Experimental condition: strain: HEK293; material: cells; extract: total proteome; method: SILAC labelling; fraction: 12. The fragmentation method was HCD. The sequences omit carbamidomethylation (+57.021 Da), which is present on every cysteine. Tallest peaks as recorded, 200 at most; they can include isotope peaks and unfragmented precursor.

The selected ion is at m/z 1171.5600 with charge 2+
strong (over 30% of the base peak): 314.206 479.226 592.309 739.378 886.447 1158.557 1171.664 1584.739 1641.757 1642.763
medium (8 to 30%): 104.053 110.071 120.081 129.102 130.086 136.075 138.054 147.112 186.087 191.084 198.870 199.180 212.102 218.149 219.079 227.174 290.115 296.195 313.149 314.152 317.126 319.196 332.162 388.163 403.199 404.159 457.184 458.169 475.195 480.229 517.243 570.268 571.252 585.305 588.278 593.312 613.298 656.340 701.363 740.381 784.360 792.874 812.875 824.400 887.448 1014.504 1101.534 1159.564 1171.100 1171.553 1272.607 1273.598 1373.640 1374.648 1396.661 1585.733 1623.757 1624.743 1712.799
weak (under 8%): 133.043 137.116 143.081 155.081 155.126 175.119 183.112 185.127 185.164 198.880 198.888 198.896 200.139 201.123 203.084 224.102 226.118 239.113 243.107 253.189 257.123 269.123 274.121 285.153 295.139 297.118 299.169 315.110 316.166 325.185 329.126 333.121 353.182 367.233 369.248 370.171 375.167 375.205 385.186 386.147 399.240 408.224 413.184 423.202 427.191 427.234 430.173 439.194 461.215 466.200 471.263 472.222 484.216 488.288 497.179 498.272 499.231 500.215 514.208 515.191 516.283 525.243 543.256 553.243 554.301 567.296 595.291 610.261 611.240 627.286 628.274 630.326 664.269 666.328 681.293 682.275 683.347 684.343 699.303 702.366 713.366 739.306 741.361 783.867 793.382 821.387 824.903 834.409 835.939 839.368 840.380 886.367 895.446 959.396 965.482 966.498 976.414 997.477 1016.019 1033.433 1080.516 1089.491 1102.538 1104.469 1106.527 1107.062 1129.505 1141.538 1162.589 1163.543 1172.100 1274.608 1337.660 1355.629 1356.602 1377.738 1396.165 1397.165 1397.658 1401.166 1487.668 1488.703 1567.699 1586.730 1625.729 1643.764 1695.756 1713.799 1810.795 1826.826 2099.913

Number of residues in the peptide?
22 residues.

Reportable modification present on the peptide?
No, nothing to report.

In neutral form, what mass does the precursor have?
2341.105 Da, obtained as 2 × (m/z − 1.00728).

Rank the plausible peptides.
ILSMANAGPNTNGSQFFICTAK [firm, 99%]

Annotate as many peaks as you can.
imm(M) at 104.05, imm(F) at 120.08, y1-H2O at 129.10, y1-NH3 at 130.09, imm(C(cam)) at 133.04, y1 at 147.11, int(GP) at 155.08, int(AN) at 186.09, int(SM-CO) at 191.08, a2 at 199.18, y2-H2O at 200.14, y2-NH3 at 201.12, int(MA) at 203.08, int(PN) at 212.10, y2 at 218.15, int(SM) at 219.08, int(AGP) at 226.12, b2 at 227.17, int(NAG) at 243.11, int(ANA) at 257.12, int(GPN) at 269.12, int(IC) at 274.12, int(SMA) at 290.12, int(PNT-H2O) at 295.14, b3-H2O at 296.20, int(PNT) at 313.15, int(LSM-H2O) at 314.15, b3 at 314.21, int(CTA-H2O) at 315.11, int(MAN) at 317.13, y3 at 319.20, int(LSM) at 332.16, int(CTA) at 333.12, int(GPNT) at 370.17, int(ICT) at 375.17, int(MANA) at 388.16, int(LSMA) at 403.20, int(SMAN) at 404.16, int(FFI) at 408.22, int(QFF) at 423.20, int(PNTN) at 427.19, b4-H2O at 427.23, y4-H2O at 461.22, y4 at 479.23, y4 isotope at 480.23, int(PNTNG) at 484.22, a5 at 488.29, b5-H2O at 498.27, b5 at 516.28, y5 at 592.31, y5 isotope at 593.31, b6-NH3 at 613.30, b6 at 630.33, b7-H2O at 683.35, b7 at 701.36, b7 isotope at 702.37, y6 at 739.38, y6 isotope at 740.38, b8-NH3 at 741.36, y14-H2O^2 at 783.87, y14-NH3^2 at 784.36, y14^2 at 792.87, y14^2 isotope at 793.38, y15-NH3^2 at 812.88, y15^2 at 821.39, y7 at 886.45, y7 isotope at 887.45, y8-NH3 at 997.48, y8 at 1014.50, y9 at 1101.53, y9 isotope at 1102.54, y10-NH3 at 1141.54, y10 at 1158.56, y10 isotope at 1159.56, y11 at 1272.61, y12-H2O at 1355.63, y12 at 1373.64, y12 isotope at 1374.65, y14 at 1584.74, y14 isotope at 1585.73, y14 2nd isotope at 1586.73, y15-H2O at 1623.76, y15-NH3 at 1624.74, y15 at 1641.76, y15 isotope at 1642.76, y15 2nd isotope at 1643.76, y16 at 1712.80, y16 isotope at 1713.80, y17 at 1826.83

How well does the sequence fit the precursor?
The calculated value is m/z 1171.5670, and the resulting error is -6.0 ppm.

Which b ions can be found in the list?
b2, b3, b5, b6 and b7.

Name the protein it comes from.
Peptidyl-prolyl cis-trans isomerase A-like 4G (PPIAL4G, P0DN37), residues 97 to 118 (not unique: other genes encoding it, 2).